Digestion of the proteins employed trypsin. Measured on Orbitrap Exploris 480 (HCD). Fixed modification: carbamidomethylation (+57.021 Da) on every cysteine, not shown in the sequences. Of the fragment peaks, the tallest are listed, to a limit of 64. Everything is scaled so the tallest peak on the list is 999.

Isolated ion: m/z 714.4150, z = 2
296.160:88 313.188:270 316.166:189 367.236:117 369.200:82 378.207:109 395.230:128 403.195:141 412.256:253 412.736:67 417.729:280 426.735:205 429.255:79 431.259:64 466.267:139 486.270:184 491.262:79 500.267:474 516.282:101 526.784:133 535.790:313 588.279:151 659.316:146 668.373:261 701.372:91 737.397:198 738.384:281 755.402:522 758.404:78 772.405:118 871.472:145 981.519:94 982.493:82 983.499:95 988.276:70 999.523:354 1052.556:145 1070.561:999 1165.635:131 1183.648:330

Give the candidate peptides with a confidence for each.
* QALVAGQSPFAIIL (confidence 99%)

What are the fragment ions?
mz,ion
296.160,b3-NH3
313.188,b3
316.166,int PFA
395.230,b4-NH3
403.195,int SPFA
412.256,b4
466.267,b5-NH3
668.373,b7
737.397,b8-H2O
738.384,b8-NH3
755.402,b8
981.519,b10-H2O
982.493,b10-NH3
983.499,b10-NH3 13C
999.523,b10
1052.556,b11-H2O
1070.561,b11
1165.635,b12-H2O
1183.648,b12

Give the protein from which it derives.
Carbonic anhydrase (MXAN_0617, Q1DEN8), residues 42 to 55.

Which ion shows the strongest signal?
The signal at m/z 1070.561 is annotated b11: the first 11 residues (QALVAGQSPFA), charge 1+.